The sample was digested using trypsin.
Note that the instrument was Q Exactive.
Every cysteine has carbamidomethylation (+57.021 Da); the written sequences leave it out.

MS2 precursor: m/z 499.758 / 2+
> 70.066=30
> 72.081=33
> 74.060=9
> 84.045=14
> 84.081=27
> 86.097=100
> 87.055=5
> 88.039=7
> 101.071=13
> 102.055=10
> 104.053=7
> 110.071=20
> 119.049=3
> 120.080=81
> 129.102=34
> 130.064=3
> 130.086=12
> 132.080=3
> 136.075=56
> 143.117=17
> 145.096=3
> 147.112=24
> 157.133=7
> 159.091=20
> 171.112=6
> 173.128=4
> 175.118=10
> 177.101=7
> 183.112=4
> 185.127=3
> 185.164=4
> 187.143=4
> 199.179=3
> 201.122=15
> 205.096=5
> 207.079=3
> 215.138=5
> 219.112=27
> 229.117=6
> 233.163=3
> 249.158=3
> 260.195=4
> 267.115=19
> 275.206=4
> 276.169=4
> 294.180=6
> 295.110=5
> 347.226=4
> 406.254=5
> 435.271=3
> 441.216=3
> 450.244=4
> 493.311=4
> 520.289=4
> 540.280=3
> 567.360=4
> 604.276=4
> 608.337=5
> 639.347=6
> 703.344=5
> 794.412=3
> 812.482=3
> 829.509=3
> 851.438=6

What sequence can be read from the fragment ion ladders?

The precursor ion at m/z 499.758 carries charge 2+, so its neutral mass is 997.501 Da.

y series, C-terminal residue first, counted from water plus a proton (19.018):
y1 147.112: +128.094 = K
y2 275.206: +128.094 = K
y4 493.311: +218.105 = a gap (could be A + F, in either order)
y5 608.337: +115.026 = D
y6 794.412: +186.075 = W
y7 851.438: +57.026 = G
How far from the last y ion to MH+? 147.07 = F

These steps get as far as FGWD<218.105>KK, leaving the gaps open.

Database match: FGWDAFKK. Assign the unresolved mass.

AF weighs 218.106, for the gap of 218.105.
Total: 997.502 Da calculated, 997.501 Da from the precursor.

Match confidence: almost certain
Ion assignments:
147.112	y1
275.206	y2
493.311	y4
608.337	y5
794.412	y6
851.438	y7
205.096	b2
129.102	y1-H2O
130.086	y1-NH3
177.101	a2
84.081	Imm-K-NH3
88.039	Imm-D
120.080	Imm-F
159.091	Imm-W